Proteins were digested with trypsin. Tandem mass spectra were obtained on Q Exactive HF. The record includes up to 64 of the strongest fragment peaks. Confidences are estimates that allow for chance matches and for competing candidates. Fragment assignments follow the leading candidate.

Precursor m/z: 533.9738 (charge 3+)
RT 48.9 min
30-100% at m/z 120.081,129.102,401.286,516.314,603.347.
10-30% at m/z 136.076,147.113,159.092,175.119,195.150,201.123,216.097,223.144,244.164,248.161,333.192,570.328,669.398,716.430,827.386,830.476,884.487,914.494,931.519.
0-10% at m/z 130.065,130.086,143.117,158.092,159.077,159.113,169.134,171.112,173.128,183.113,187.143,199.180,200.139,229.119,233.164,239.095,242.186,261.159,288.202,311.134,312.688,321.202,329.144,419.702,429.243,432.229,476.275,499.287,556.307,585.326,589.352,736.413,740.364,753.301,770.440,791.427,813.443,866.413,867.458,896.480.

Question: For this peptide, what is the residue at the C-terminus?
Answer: Arginine (R)

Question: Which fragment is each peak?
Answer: 158.092 [y1-NH3], 173.128 [int. IS-CO], 175.119 [y1], 183.113 [int. IS-H2O], 201.123 [int. IS], 229.119 [int. DL], 242.186 [b2], 288.202 [y2], 311.134 [int. EQA-H2O], 329.144 [int. EQA], 401.286 [y3], 499.287 [b4], 516.314 [y4], 570.328 [b5], 603.347 [y5], 716.430 [y6], 770.440 [b7], 813.443 [y7-NH3], 830.476 [y7], 867.458 [b8-NH3], 884.487 [b8]

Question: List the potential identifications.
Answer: IKEQAISNLSDLLR, highly likely, 95%

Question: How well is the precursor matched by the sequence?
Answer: theoretical_mz=533.9737; error=+0.2 ppm.

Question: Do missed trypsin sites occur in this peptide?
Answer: 1, after K2.

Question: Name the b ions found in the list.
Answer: b2, b4, b5, b7 and b8.

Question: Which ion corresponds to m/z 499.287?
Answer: Ion: b4. m/z: 499.287. Corresponds to the first 4 residues (IKEQ), charge 1+.